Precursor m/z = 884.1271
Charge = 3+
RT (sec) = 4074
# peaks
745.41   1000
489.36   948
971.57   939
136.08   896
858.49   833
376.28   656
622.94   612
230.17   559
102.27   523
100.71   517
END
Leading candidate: [+229.1629]-VNNSTILGASGDYADYQYLK[+229.1629]
Match confidence: 90%
PTMs: a TMT 6/10/11-plex tag on the N-terminus and a TMT 6/10/11-plex tag on K20; Theoretical neutral mass: 2649.3692 Da; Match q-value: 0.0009; Source protein: Proteasome subunit beta (psmb4, A8E7N8); Position in protein: 82-101; Neutral mass: 2649.359 Da; Order not fixed by the main ion series: V1-T5, G8-Y18
Fragment assignments:
136.08  Imm-Y
230.17  cleaved tag
376.28  y1
489.36  y2
745.41  b5
858.49  b6
971.57  b7

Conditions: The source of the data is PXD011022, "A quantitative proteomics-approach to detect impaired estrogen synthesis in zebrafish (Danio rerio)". Taxon: Danio rerio. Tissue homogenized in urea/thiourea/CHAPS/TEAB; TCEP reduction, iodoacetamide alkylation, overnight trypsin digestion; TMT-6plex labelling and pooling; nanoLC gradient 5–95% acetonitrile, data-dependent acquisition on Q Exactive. Conditions of this sample: material: testis; time: 21 days exposure. The protein sample was treated with trypsin for digestion. MS used: Q Exactive.